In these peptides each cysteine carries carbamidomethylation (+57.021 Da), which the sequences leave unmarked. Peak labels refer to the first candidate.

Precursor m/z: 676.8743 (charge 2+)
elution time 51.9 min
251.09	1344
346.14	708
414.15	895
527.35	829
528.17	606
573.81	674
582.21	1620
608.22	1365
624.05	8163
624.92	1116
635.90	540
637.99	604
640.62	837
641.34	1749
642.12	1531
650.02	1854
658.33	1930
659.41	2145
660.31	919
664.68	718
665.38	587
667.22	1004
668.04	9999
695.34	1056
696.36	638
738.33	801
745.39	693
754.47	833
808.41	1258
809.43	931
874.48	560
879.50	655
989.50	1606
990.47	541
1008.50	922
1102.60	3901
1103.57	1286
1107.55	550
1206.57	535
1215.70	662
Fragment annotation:
precursor-H2O²⁺ 668.04
y_10 1102.60
y_9 989.50
b_5 608.22
b_2 251.09
y_10 iso1 1103.57
b_7 808.41
b_9 1008.50
y_5-H2O 527.35
b_3-H2O 346.14
y_7 745.39
y_11 1215.70
b_8 879.50
y_8 874.48
b_10 1107.55
b_11 1206.57
Hits:
#1 HLLDETVAEVVK [secure, 99%]
Formula: C60H101N15O20; Error: -0.5 ppm; Explained intensity: 45%; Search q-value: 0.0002; Measured neutral mass: 1351.734 Da; Order taken from the database: T6-V7

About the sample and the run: The peptides result from digestion with trypsin. Precursors were fragmented using CID. MS2 resolution: low (0.5 m/z tolerance).